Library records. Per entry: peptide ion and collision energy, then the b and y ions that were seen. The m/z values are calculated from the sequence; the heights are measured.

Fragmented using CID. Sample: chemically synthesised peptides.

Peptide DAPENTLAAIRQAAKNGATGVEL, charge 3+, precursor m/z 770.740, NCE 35
640.833, 143 (b12++); 657.860, 214 (y13++); 676.352, 71 (b13++); 711.870, 71 (b14++); 714.402, 143 (y14++); 749.920, 143 (y15++)
785.439, 214 (y16++); 841.981, 143 (y17++); 892.505, 143 (y18++); 896.969, 143 (b18++); 947.492, 214 (b19++); 949.526, 214 (y19++)
959.516, 214 (y10); 976.003, 143 (b20++); 996.500, 143 (b10); 1025.537, 999 (b21++); 1062.574, 856 (y21++); 1090.059, 500 (b22++)

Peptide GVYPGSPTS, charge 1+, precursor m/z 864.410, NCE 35
304.150, 50 (y3); 391.182, 20 (y4); 545.257, 999 (y6); 561.267, 200 (b6); 708.320, 320 (y7); 759.367, 50 (b8)

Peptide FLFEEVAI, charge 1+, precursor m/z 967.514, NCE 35
431.250, 10 (y4); 537.271, 40 (b4); 666.313, 150 (b5); 707.361, 60 (y6); 765.382, 759 (b6); 820.445, 30 (y7)
836.419, 999 (b7)

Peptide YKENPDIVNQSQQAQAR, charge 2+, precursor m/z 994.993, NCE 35
292.166, 30 (b2); 374.215, 70 (y3); 421.208, 110 (b3); 445.252, 110 (y4); 515.755, 20 (y9++); 535.251, 120 (b4)
565.289, 10 (y10++); 573.310, 120 (y5); 601.296, 30 (b10++); 621.831, 50 (y11++); 632.304, 40 (b5); 644.812, 20 (b11++)
679.345, 20 (y12++); 701.369, 130 (y6); 708.841, 40 (b12++); 727.871, 90 (y13++); 747.331, 350 (b6); 772.871, 20 (b13++)
784.892, 40 (y14++); 788.401, 490 (y7); 808.389, 20 (b14++); 849.414, 70 (y15++); 860.415, 250 (b7); 872.418, 20 (b15++)
907.937, 20 (b16++); 913.461, 130 (y16++); 916.460, 270 (y8); 959.483, 420 (b8); 1030.502, 999 (y9); 1073.526, 70 (b9)
1129.571, 799 (y10); 1201.585, 170 (b10); 1242.655, 749 (y11); 1288.617, 40 (b11); 1357.682, 100 (y12); 1416.675, 80 (b12)
1454.735, 979 (y13); 1544.734, 60 (b13); 1568.778, 220 (y14); 1615.771, 50 (b14); 1697.820, 140 (y15); 1743.830, 50 (b15)
1814.867, 70 (b16)

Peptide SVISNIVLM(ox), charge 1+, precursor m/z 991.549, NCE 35
279.137, 34 (y2); 300.192, 17 (b3); 378.206, 102 (y3); 491.290, 152 (y4); 501.267, 102 (b5); 605.333, 135 (y5)
614.351, 898 (b6); 692.365, 339 (y6); 713.419, 999 (b7); 805.449, 305 (y7); 826.503, 965 (b8)

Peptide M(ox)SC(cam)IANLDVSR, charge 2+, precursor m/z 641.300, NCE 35
235.075, 90 (b2); 262.151, 160 (y2); 361.219, 160 (y3); 395.105, 270 (b3); 444.251, 20 (y8++); 476.246, 539 (y4)
508.189, 250 (b4); 524.266, 70 (y9++); 579.227, 190 (b5); 589.330, 240 (y5); 693.269, 70 (b6); 703.373, 529 (y6)
774.410, 999 (y7); 806.354, 150 (b7); 887.495, 380 (y8); 921.380, 90 (b8); 1020.449, 110 (b9); 1047.525, 260 (y9)
1107.481, 40 (b10); 1134.557, 40 (y10)

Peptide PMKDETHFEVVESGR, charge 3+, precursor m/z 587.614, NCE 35
175.119, 40 (y1); 224.611, 10 (y4++); 229.101, 80 (b2); 232.140, 10 (y2); 301.136, 60 (b5++); 319.172, 110 (y3)
357.195, 50 (b3); 388.201, 40 (y7++); 420.189, 190 (b7++); 448.215, 160 (y4); 461.735, 20 (y8++); 472.222, 120 (b4)
493.724, 300 (b8++); 530.265, 260 (y9++); 547.283, 380 (y5); 558.245, 490 (b9++); 580.788, 340 (y10++); 601.265, 110 (b5)
607.779, 350 (b10++); 645.310, 70 (y11++); 646.352, 310 (y6); 657.313, 190 (b11++); 702.313, 60 (b6); 702.823, 380 (y12++)
721.835, 150 (b12++); 765.351, 50 (b13++); 766.871, 999 (y13++); 775.394, 420 (y7); 793.861, 20 (b14++); 832.391, 390 (y14++)
839.372, 110 (b7); 922.463, 210 (y8); 986.440, 20 (b8); 1059.522, 20 (y9); 1214.551, 10 (b10)

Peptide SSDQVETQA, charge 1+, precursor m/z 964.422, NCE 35
418.157, 20 (b4); 448.204, 30 (y4); 517.225, 120 (b5); 547.272, 50 (y5); 646.268, 260 (b6); 675.331, 30 (y6)
747.316, 340 (b7); 790.358, 30 (y7); 875.374, 999 (b8); 877.390, 20 (y8)

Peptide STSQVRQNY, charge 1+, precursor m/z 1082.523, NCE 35
404.178, 67 (b4); 424.183, 44 (y3); 503.246, 155 (b5); 580.284, 155 (y4); 659.347, 999 (b6); 679.352, 133 (y5)
787.406, 311 (b7); 807.411, 111 (y6); 894.443, 178 (y7); 901.449, 755 (b8); 995.490, 67 (y8)

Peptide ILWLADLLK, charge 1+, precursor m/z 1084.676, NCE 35
373.281, 130 (y3); 413.255, 290 (b3); 488.308, 170 (y4); 526.339, 390 (b4); 559.345, 160 (y5); 597.376, 150 (b5)
672.429, 190 (y6); 712.403, 829 (b6); 825.487, 999 (b7); 858.508, 390 (y7); 938.571, 430 (b8); 971.592, 40 (y8)

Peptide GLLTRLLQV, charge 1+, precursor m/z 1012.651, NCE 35
385.245, 69 (b4); 541.346, 413 (b5); 628.414, 103 (y5); 654.430, 138 (b6); 729.462, 103 (y6); 767.514, 276 (b7)
842.546, 69 (y7); 895.572, 999 (b8)

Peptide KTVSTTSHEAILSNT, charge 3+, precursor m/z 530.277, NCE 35
321.140, 67 (y3); 416.250, 100 (b4); 421.722, 100 (b8++); 434.225, 67 (y4); 486.243, 266 (y9++); 517.298, 33 (b5)
521.762, 400 (b10++); 578.304, 433 (b11++); 634.846, 666 (b12++); 678.362, 366 (b13++); 730.865, 33 (y14++); 735.383, 999 (b14++)